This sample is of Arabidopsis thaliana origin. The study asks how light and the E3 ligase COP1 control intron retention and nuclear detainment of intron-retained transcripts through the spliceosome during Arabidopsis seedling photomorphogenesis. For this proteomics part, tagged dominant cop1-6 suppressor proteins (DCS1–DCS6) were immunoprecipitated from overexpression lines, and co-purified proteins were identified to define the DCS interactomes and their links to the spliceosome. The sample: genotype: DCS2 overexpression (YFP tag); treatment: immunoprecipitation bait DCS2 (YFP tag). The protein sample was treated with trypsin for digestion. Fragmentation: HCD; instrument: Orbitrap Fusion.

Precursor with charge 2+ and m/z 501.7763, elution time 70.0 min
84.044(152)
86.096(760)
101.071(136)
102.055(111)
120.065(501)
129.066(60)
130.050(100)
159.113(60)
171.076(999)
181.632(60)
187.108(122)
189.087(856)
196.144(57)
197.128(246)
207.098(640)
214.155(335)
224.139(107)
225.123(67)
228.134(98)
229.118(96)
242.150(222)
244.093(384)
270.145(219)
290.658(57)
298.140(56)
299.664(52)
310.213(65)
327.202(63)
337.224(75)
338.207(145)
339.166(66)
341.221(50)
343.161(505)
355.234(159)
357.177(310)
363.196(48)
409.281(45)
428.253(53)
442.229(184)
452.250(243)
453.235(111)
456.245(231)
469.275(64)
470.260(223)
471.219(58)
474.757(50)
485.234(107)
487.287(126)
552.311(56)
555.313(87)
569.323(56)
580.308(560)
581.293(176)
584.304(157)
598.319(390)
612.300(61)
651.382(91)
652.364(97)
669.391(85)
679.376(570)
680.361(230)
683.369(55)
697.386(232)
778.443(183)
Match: QLIDQVVST
Estimated probability: 99%
PTMs: none
Precursor mass error: -1.3 ppm
Intensity explained: 74%
Bonds covered: 7 of 8
Neutral mass: 1001.538 Da
Specificity: one end was not made by the enzyme
Assigned peaks:
- immonium Q-17, 84.044
- immonium L/I, 86.096
- a1, 101.071
- y1-18, 102.055
- y1, 120.065
- int. VS-28, 159.113
- int. VS, 187.108
- y2-18, 189.087
- y2, 207.098
- a2, 214.155
- b2-18, 224.139
- b2-17, 225.123
- int. QV, 228.134
- int. ID, 229.118
- b2, 242.150
- int. DQ, 244.093
- int. QVV, 327.202
- b3-18, 337.224
- b3-17, 338.207
- int. DQV, 343.161
- b3, 355.234
- int. IDQ, 357.177
- int. DQVV, 442.229
- b4-18, 452.250
- b4-17, 453.235
- int. IDQV, 456.245
- b4, 470.260
- b5-18, 580.308
- b5-17, 581.293
- b5, 598.319
- a6, 669.391
- b6-18, 679.376
- b6-17, 680.361
- b6, 697.386
- b7-18, 778.443